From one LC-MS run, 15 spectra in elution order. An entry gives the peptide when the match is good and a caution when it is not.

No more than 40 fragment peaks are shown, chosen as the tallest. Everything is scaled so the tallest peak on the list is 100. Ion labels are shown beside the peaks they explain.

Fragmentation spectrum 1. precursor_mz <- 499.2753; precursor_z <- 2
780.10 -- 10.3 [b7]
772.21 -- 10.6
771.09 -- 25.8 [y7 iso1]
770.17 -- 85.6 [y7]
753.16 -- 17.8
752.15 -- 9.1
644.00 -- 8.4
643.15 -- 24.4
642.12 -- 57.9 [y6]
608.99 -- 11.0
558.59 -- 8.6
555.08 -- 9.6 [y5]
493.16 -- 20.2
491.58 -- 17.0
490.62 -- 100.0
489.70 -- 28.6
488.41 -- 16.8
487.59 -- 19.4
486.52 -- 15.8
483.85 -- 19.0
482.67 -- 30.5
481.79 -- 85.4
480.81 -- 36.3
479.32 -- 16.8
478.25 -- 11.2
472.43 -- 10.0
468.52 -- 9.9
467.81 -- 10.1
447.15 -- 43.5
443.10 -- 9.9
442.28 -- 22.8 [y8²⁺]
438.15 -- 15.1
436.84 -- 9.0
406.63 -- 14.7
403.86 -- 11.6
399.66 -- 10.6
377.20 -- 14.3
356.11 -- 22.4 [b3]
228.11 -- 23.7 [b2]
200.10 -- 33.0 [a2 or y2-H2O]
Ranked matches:
1. NLQSSLHAK	99%
Theoretical neutral mass: 996.5352 Da; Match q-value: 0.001

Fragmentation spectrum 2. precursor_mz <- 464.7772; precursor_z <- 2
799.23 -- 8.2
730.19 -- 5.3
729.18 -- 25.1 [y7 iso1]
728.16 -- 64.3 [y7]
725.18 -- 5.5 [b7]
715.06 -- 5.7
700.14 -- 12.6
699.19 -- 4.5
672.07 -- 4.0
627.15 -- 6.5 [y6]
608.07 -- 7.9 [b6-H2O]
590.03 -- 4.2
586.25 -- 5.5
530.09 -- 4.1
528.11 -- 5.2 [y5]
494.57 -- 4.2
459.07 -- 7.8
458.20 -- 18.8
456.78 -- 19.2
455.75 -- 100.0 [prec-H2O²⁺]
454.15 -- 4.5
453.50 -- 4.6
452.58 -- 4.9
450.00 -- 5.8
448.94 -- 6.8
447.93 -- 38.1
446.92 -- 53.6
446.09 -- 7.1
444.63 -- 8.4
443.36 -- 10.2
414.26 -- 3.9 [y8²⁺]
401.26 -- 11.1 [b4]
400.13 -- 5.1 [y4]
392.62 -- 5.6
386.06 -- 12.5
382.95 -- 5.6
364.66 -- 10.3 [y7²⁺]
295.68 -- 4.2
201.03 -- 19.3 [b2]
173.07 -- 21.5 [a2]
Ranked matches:
1. TVTVQPVGK	99%
Theoretical neutral mass: 927.5389 Da; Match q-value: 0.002

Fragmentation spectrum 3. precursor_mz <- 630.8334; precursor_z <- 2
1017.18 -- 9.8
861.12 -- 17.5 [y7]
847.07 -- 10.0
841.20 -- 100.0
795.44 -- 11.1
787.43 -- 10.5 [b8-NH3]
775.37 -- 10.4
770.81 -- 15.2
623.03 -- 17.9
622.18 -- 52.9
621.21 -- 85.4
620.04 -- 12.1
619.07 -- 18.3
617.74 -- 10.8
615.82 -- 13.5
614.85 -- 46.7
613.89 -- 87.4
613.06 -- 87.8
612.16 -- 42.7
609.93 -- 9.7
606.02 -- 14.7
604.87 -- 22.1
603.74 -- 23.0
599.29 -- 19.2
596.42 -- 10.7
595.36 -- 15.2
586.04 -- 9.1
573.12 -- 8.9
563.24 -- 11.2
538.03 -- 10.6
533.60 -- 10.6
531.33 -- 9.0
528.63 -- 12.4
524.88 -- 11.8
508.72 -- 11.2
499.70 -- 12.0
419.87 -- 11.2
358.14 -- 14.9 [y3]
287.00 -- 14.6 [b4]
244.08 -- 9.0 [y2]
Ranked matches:
1. TGGAIQEFVNPK	90%
Theoretical neutral mass: 1259.6510 Da; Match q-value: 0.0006

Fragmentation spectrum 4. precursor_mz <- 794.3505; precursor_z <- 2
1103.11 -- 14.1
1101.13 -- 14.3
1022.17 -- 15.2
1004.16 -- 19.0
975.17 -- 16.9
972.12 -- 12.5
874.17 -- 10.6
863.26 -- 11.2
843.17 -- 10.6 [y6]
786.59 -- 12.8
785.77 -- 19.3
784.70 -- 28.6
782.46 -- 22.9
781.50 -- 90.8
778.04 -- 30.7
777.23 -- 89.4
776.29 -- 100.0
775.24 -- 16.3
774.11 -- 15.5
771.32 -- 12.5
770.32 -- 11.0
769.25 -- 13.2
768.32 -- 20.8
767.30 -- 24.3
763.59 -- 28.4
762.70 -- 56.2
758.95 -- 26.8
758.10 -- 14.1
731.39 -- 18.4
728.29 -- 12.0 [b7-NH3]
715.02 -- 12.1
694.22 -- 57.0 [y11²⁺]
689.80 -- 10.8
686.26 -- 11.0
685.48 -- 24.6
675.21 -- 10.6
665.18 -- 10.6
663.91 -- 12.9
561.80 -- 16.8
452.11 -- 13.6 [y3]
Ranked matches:
1. SIQSAEEEDFNYR	90%
Theoretical neutral mass: 1586.6849 Da; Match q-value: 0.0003

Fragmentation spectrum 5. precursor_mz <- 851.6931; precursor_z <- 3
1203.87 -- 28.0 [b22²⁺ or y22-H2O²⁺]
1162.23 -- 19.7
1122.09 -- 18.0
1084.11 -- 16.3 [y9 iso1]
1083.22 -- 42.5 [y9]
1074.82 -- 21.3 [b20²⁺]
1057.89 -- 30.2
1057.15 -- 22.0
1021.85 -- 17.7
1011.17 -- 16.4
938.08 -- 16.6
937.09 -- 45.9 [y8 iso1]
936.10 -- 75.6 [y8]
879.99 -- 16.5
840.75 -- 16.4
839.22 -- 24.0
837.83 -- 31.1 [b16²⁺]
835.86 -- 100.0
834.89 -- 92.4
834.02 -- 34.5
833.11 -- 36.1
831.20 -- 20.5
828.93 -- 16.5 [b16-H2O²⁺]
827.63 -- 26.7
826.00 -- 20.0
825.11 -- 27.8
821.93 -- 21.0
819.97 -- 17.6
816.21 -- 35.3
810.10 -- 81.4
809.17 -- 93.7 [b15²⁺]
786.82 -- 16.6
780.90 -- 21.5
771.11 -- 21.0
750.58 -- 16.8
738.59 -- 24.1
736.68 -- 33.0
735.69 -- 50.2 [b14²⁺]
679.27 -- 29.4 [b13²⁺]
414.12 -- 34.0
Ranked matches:
1. KEAPAGDDDDDLDLFGDETEEEK	90%
Theoretical neutral mass: 2552.0562 Da; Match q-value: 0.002

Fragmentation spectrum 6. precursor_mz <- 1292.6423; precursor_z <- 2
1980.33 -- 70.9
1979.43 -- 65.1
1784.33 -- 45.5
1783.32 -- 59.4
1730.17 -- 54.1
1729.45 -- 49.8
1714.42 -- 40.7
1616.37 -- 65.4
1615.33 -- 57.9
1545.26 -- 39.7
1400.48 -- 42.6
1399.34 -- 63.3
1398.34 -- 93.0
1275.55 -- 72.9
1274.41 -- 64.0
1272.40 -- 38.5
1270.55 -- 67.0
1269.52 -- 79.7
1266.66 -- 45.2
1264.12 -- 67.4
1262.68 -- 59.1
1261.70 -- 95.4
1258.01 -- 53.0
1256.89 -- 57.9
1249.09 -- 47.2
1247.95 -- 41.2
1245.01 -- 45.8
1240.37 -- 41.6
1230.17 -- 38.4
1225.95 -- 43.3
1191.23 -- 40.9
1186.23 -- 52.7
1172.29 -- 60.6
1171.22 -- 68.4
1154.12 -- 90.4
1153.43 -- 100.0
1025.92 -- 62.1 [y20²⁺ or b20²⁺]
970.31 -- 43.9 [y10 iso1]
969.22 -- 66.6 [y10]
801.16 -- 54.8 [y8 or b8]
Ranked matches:
1. TAVVYAPVDDKQEQAPAPVASLEAD	90%
Theoretical neutral mass: 2583.2704 Da; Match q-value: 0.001

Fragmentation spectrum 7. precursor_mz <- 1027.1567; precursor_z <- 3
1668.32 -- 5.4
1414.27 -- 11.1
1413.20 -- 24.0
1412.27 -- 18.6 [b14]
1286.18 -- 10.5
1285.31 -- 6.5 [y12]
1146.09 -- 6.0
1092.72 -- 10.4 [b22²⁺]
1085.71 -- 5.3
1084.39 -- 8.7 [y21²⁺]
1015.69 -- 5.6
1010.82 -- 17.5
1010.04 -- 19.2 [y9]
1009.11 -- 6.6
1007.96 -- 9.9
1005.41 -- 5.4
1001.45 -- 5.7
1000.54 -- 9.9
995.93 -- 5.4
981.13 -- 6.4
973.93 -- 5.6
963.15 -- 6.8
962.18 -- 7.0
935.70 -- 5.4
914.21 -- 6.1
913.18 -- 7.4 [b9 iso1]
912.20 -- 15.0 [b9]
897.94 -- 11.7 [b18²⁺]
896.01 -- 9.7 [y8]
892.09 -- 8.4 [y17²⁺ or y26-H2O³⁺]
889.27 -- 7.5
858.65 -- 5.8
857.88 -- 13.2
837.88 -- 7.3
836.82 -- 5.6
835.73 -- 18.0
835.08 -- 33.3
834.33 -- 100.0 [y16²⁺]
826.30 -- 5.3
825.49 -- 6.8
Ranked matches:
1. VSTVHSMAVLGQSDPPSTGAFNPAYADTMK	90%
Theoretical neutral mass: 3078.4427 Da; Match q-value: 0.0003

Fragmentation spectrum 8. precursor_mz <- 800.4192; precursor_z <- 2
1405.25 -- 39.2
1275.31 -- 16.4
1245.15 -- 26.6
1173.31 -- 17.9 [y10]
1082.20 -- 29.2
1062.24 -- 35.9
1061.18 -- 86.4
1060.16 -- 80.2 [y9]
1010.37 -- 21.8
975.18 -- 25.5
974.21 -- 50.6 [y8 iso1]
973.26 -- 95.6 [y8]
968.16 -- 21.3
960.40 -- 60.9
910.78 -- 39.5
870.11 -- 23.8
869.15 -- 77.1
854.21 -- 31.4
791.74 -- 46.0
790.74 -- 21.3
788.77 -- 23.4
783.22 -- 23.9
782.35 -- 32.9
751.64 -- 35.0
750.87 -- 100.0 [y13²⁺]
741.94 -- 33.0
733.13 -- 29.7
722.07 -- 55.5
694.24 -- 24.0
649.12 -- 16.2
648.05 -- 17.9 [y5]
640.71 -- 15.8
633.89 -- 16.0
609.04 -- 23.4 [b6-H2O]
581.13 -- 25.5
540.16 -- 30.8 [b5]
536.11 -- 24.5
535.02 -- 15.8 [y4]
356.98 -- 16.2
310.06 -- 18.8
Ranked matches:
1. VPETLSPEVLEQMK	90%
Theoretical neutral mass: 1598.8226 Da; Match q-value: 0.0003

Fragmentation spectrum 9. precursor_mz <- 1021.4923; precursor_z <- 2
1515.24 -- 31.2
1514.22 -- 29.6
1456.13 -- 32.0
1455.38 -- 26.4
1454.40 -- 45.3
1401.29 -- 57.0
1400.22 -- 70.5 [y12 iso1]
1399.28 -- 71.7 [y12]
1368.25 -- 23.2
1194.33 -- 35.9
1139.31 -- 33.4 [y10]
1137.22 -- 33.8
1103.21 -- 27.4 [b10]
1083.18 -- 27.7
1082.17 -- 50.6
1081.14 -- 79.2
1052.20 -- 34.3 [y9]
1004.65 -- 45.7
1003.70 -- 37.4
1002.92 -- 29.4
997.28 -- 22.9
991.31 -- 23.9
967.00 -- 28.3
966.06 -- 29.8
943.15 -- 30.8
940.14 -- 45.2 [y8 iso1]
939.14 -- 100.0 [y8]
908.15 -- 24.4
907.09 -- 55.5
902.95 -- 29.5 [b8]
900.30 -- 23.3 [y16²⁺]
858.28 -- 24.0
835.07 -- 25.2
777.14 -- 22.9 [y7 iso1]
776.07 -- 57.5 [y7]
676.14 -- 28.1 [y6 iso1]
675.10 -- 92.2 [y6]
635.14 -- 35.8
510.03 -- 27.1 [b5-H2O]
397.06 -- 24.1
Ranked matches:
1. ELGDIDPYSIYTPAC(cam)TVK	90%
Theoretical neutral mass: 2040.9714 Da; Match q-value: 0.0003

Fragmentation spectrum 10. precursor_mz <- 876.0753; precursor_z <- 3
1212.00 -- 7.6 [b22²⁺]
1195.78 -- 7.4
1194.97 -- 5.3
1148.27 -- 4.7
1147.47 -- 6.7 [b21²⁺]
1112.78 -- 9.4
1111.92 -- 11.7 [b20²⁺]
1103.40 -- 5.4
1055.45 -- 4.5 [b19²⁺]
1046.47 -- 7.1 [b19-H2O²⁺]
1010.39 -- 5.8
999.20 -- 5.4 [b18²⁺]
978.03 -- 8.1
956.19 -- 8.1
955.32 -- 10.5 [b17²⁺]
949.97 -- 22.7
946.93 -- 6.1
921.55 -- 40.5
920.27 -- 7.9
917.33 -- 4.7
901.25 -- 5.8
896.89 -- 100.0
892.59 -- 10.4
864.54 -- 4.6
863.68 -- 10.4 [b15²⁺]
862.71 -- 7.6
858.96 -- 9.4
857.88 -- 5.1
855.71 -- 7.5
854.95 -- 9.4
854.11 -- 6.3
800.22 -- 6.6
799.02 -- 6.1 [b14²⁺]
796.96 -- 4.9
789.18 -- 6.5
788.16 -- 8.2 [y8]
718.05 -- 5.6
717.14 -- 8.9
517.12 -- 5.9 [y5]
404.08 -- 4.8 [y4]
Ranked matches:
1. DTLMM(ox)GADHYQTESEIASLLAEGK	50%
2. DTLM(ox)MGADHYQTESEIASLLAEGK	40%

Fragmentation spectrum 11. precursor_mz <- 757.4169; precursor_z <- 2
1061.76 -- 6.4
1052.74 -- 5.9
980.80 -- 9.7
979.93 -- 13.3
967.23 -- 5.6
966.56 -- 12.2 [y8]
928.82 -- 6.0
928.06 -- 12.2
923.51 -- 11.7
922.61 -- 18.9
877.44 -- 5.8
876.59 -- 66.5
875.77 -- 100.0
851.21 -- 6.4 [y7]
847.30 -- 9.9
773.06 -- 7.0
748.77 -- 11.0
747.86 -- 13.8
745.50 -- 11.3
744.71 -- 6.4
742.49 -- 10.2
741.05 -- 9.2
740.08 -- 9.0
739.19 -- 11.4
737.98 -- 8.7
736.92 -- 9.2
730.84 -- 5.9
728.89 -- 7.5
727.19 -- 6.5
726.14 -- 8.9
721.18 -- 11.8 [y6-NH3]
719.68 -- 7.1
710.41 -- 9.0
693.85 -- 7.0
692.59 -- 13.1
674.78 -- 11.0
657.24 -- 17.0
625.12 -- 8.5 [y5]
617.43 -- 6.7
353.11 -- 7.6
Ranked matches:
1. LLASYDILSYSLR	90%
Theoretical neutral mass: 1512.8188 Da; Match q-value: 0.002

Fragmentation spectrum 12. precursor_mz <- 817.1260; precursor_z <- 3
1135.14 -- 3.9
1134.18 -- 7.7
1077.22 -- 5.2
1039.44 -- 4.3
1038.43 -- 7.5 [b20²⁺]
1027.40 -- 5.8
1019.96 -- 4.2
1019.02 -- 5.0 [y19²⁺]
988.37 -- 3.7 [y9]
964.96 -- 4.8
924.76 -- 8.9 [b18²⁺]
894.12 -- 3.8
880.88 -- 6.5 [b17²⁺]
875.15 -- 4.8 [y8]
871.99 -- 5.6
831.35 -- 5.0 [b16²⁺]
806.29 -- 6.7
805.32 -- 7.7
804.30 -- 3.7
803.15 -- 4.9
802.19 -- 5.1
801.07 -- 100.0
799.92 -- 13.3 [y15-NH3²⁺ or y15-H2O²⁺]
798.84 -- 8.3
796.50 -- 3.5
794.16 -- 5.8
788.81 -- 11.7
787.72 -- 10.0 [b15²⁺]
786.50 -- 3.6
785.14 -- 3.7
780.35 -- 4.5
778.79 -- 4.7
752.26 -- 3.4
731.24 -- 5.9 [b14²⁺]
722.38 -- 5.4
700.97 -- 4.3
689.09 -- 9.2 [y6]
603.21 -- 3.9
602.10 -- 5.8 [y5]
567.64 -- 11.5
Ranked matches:
1. LSPDPKPVDIIQSALSVSVENLK	90%
Theoretical neutral mass: 2448.3476 Da; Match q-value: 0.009

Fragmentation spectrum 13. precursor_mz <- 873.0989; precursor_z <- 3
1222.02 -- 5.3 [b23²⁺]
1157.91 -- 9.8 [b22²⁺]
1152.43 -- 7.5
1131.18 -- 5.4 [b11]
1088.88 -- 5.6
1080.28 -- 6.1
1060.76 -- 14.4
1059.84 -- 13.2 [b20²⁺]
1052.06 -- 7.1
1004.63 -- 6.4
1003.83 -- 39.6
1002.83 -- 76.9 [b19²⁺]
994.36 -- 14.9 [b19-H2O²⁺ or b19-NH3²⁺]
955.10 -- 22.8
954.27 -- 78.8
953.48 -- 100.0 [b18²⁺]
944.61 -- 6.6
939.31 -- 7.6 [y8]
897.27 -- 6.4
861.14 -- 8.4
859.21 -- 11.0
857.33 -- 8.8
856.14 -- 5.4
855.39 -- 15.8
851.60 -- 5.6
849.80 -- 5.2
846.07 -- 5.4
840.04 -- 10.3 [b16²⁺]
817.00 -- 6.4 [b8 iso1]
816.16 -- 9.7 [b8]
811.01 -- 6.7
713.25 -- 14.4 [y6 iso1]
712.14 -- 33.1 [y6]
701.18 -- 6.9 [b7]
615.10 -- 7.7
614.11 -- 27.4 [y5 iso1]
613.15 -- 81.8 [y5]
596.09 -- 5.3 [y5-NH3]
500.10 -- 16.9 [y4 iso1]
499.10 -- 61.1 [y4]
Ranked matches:
1. LGSALMQDPSMSSMLENLVNPVQR	90%
Theoretical neutral mass: 2616.2710 Da; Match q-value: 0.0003

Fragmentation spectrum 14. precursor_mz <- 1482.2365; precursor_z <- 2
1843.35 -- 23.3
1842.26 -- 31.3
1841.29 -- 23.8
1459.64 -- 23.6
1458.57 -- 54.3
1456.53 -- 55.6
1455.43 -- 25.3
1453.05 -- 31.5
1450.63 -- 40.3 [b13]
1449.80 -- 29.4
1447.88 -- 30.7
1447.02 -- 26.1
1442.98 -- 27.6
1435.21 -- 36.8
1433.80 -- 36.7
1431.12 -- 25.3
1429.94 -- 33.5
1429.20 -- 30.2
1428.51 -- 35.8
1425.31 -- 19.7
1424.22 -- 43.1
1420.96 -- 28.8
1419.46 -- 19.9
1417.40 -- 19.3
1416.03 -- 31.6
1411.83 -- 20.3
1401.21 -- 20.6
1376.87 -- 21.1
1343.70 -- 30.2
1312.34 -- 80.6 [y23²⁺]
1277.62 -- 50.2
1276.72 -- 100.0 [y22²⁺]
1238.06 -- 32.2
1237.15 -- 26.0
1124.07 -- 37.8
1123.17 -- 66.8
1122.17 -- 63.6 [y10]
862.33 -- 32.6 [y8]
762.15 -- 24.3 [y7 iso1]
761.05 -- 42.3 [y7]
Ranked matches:
1. NLLAPSTPFFFNTLYDPYTPGADFVR	90%
Theoretical neutral mass: 2962.4541 Da; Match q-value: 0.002

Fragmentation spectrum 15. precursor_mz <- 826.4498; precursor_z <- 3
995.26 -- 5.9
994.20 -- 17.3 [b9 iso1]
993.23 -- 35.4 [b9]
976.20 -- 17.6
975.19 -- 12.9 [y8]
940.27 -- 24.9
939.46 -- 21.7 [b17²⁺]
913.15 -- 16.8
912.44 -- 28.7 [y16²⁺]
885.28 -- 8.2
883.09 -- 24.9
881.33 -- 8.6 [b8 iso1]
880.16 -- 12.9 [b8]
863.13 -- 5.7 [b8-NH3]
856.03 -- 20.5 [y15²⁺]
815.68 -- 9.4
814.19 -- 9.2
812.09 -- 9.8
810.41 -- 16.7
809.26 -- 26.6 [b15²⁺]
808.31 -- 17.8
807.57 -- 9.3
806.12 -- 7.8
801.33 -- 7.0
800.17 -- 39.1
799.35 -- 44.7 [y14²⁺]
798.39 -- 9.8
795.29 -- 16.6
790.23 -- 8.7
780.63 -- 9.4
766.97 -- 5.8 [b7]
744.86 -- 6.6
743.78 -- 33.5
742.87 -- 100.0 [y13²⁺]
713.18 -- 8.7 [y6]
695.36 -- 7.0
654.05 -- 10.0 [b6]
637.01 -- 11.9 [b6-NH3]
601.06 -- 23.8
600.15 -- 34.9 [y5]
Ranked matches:
1. GYNYGVILIPEGLIDFIPEVQK	90%
Theoretical neutral mass: 2476.3254 Da; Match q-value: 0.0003

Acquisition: The peptides come from proteins digested with trypsin. Fragmentation by CID. MS2 resolution: low (0.5 m/z tolerance).